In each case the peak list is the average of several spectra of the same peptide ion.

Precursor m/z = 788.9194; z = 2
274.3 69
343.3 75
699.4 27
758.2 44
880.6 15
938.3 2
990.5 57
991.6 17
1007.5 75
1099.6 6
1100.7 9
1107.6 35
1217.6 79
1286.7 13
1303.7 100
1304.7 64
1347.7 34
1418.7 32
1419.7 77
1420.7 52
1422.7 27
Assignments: 274.3: y2, 343.3: b1, 1007.5: y9, 1099.6: b8-H2O, 1100.7: b8-NH3, 1286.7: b10-NH3, 1303.7: b10, 1304.7: b10 iso1
Best match: [+229.1629]-IQVQTGTC[+57.0215]GEVR
ID confidence: 90%
Other contenders: n/a
Modified residues: a TMT 6/10/11-plex tag on the N-terminus and carbamidomethylation on C8
Molecular formula: C62[13C]4H114N19[15N]O22S
Share of listed intensity explained: 45%
Backbone bonds with an ion: 3 of 11
Order not shown by the fragments: Q2-V3, Q4-E10, V11-R12

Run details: Sample source (organism): Zea mays. Fragmentation mode: CID. Fragment masses are of low resolution, good to about 0.5 m/z.